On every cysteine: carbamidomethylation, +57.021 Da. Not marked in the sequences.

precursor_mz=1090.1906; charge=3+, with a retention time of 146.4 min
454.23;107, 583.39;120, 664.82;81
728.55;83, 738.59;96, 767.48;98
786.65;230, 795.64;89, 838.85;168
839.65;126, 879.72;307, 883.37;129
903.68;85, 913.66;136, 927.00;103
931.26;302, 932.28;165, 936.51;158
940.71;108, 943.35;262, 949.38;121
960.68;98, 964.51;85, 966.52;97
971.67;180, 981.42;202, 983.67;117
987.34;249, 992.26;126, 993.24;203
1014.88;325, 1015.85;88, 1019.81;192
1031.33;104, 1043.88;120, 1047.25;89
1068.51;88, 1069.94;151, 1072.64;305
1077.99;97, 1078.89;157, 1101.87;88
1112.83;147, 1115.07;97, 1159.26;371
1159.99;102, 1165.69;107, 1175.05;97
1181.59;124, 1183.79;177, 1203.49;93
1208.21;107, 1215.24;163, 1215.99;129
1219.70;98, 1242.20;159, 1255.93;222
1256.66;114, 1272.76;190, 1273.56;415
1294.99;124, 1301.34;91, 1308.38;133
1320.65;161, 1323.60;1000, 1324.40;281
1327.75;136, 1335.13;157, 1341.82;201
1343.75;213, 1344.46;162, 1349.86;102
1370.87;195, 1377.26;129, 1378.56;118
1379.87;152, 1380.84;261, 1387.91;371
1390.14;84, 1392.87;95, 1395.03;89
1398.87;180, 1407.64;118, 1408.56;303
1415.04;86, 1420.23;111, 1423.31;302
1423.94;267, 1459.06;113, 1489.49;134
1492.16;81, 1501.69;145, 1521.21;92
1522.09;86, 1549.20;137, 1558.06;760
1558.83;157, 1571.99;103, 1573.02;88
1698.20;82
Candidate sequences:
1) AFNEDDETK(+8.01)AVVMIGEIGGTAEEEAAEWIK(+8.01), probability 99%
PTMs: a heavy SILAC label on K9 and a heavy SILAC label on K30
Calculated mass: 3267.5464 Da
Precursor error: +1.1 ppm
Protein match: Succinate--CoA ligase [ADP-forming] subunit alpha (sucD, P66866)
Organism: Staphylococcus aureus
Measured neutral mass: 3267.550 Da
Annotated peaks:
454.23,y3
583.39,y4
983.67,y8
1341.82,y12
971.67,y18++
1327.75,b12
786.65,b14++
879.72,b16++
964.51,b18++
993.24,b19++
1208.21,b23++
1272.76,b24++
1308.38,b25++
1343.75,b26++
1408.56,b27++
1558.06,b29++
1323.60,y12-H2O

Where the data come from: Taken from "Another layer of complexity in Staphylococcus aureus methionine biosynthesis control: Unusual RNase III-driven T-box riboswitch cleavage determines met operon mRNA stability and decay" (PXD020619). The biological material was derived from Staphylococcus aureus subsp. aureus str. Newman. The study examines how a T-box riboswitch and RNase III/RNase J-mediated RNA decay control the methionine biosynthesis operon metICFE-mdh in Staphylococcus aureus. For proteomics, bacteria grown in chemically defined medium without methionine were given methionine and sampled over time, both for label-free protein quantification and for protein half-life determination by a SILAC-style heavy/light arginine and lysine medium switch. Digestion of the proteins employed trypsin. The fragments were produced by CID. The fragment scans are low resolution (about ±0.5 m/z).